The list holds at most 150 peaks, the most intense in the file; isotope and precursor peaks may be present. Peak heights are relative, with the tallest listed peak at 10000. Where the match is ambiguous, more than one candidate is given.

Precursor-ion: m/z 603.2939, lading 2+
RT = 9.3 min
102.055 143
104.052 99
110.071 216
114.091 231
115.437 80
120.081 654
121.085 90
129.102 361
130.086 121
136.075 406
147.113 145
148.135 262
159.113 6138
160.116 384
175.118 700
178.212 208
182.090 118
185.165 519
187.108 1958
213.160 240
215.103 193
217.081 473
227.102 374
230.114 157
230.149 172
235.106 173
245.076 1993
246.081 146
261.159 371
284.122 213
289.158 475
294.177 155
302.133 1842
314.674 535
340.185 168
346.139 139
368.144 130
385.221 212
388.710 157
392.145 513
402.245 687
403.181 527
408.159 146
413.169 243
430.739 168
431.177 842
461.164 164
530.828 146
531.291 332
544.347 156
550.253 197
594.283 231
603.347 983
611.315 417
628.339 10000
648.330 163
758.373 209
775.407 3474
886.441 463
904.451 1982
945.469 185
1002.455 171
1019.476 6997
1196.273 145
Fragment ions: 175.118 is y1 +R, 289.158 is y2 +N, 402.245 is y3 +I, 531.291 is y4 +E, 628.339 is y5 +P, 314.674 is y5++, 775.407 is y6 +F, 904.451 is y7 +E, 1019.476 is y8 +D, 187.108 is b2 +SV, 302.133 is b3 +D, 431.177 is b4 +E, 385.221 is y3-NH3, 611.315 is y5-NH3, 886.441 is y7-H2O, 1002.455 is y8-NH3, 284.122 is b3-H2O, 413.169 is b4-H2O, 159.113 is a2, 403.181 is a4, 594.283 is p-H2O++, 215.103 is int. VD, 217.081 is int. DE-CO, 227.102 is int. PE, 245.076 is int. DE, 340.185 is int. PEI, 392.145 is int. DEF, 102.055 is immonium E, 120.081 is immonium F, 121.085 is immonium F isotope, 160.116 is a2 isotope, 246.081 is int. DE isotope
Call: SVDEFPEINR, 99%
Chemical formula: C52H80N14O19
Monoisotopic mass: 1204.5724 Da

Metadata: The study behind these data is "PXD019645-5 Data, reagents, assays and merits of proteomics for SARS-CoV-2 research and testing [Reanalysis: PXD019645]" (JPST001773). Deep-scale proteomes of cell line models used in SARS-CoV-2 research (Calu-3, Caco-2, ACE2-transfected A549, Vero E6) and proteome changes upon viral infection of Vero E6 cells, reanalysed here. Digest: trypsin. Mass spectrometer: Orbitrap Fusion Lumos.